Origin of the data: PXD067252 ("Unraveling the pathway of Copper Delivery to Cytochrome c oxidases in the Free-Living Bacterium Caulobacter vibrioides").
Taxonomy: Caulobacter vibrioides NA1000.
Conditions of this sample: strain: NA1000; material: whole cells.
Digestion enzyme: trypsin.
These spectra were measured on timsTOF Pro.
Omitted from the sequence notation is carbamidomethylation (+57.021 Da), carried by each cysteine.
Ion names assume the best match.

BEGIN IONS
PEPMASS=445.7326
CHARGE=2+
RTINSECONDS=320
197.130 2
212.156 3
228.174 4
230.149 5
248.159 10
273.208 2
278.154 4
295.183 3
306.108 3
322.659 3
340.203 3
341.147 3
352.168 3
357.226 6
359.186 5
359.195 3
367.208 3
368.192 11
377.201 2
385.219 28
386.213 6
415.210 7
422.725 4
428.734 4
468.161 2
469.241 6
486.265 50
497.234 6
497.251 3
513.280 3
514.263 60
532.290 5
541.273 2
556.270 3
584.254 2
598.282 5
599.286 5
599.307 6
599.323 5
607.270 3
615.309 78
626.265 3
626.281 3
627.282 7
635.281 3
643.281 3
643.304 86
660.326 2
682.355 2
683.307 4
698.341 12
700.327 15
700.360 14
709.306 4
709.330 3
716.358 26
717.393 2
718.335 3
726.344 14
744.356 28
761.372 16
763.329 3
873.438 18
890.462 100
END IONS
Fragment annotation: 230.15 is y2-H2O; 248.16 is y2; 357.23 is a3; 359.20 is y3-H2O; 367.21 is b3-H2O; 368.19 is b3-NH3; 377.20 is y3; 385.22 is b3; 486.27 is a4; 497.23 is b4-NH3; 514.26 is b4; 615.31 is a5; 626.28 is b5-NH3; 635.28 is y5; 643.30 is b5; 716.36 is y6-H2O; 726.34 is b6-H2O; 744.36 is b6; 890.46 is p
Best match: RVEEETK
Assignment confidence: 0.99
Formula: C36H63N11O15; Theoretical neutral mass: 889.4505 Da; Mass error: +0.2 ppm; Backbone bonds with an ion: 5 of 6; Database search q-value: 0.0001; Source protein: Co-chaperonin GroES (groES, B8H164); Protein positions: 14-20; Precursor neutral mass: 889.451 Da; Residues whose order the peaks leave open: R1-V2